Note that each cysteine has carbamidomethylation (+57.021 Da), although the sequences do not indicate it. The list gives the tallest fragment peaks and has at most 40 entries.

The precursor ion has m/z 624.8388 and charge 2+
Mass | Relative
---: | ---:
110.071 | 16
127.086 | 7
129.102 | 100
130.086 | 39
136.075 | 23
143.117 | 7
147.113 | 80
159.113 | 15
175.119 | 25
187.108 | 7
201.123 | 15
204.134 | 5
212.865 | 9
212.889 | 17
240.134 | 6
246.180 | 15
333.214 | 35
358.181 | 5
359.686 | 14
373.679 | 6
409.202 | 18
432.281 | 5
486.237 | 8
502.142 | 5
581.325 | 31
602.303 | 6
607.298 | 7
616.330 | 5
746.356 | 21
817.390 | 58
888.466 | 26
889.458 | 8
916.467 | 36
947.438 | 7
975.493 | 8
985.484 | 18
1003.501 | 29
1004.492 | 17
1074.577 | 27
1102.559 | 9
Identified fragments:
mz,ion
147.113,y1+
246.180,y2+
333.214,y3+
432.281,y4+
358.181,b3+
486.237,b4+
746.356,b6+
373.679,b6++
817.390,b7+
409.202,b7++
916.467,b8+
1003.501,b9+
1102.559,b10+
129.102,y1-H2O+
130.086,y1-NH3+
985.484,b9-H2O+
888.466,a8+
975.493,a9+
616.330,precursor-NH3++
159.113,internal VS-CO
187.108,internal VS
136.075,Imm-Y
Ranked matches:
1) NSRQPYAVSVK - 99%
PTMs: none
Elemental formula: C54H89N17O17
Theoretical neutral mass: 1247.6622 Da
Mass error: +0.7 ppm
Share of listed intensity explained: 71%
Cleavages seen: 7 of 10
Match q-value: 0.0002
Protein: Large ribosomal subunit protein uL4 C-terminal domain-containing protein (DPMN_106586, A0A9D4QJX5)

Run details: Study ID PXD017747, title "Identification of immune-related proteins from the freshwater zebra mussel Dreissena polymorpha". The sample originates from Dreissena polymorpha. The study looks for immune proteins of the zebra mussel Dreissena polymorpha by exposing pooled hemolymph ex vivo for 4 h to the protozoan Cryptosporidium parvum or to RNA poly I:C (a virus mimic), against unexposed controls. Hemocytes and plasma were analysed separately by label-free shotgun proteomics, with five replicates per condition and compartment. Protein cleavage by trypsin. The experiment used Q Exactive HF as its mass spectrometer.